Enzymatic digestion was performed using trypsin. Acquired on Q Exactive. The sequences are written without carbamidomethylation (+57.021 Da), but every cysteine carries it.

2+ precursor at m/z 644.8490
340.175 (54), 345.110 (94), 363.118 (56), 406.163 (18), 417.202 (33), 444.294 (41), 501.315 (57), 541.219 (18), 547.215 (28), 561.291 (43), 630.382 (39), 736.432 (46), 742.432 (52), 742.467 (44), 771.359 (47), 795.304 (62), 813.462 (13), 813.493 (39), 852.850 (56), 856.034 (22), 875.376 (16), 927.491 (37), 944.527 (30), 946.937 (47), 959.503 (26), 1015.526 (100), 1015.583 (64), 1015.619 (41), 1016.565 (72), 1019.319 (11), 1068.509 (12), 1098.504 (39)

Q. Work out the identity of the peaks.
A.
y4: 444.294
y5: 501.315
y7: 742.467
y8: 813.493
y9: 944.527
y10: 1015.583
b10: 1015.526
y9-NH3: 927.491
b7-NH3: 771.359
int CAM: 363.118

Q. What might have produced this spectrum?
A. LCAMALQGLGVR, 99%

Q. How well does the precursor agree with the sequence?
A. The expected m/z is 644.8469, making the error +3.3 ppm.